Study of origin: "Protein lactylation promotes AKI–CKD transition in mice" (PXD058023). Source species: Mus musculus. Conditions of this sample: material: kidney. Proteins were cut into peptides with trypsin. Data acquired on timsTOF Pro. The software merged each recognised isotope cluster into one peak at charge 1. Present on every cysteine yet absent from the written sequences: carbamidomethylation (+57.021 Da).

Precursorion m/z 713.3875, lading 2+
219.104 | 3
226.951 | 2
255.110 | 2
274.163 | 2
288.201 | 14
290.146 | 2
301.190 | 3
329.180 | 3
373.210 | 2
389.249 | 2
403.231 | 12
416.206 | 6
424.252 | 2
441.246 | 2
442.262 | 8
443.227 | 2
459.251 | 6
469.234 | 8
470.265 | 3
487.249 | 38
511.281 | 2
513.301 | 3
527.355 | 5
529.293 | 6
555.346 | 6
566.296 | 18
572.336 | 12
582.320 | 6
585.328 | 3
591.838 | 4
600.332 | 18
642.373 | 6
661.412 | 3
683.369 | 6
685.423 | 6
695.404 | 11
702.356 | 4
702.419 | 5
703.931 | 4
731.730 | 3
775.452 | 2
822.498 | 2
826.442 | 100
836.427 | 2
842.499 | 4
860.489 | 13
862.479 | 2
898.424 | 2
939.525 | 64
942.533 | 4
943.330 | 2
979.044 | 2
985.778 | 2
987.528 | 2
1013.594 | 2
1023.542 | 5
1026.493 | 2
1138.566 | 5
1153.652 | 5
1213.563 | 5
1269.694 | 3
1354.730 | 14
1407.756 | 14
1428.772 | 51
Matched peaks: b4-H2O (255.110), y2 (288.201), internal GGK(+86.04) (329.180), y3 (403.231), internal GGK(+86.04)L (442.262), a5 (459.251), b5-H2O (469.234), y7++ (470.265), b5 (487.249), y4 (566.296), a6 (572.336), b6-H2O (582.320), b6 (600.332), b7-H2O (695.404), y6 (826.442), b8 (860.489), y7 (939.525), b9 (1023.542), b10 (1138.566), y8 (1153.652), y11 (1354.730)
Likeliest peptide: ASGGK(+86.04)LIFYDLR - probable
Modifications: hydroxyisobutyrylation on K5; Precursor error: -4.1 ppm; Backbone bonds with an ion: 7 of 11; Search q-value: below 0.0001; Source protein: Lysine--tRNA ligase (Kars1, Q99MN1); Position in protein: 135-146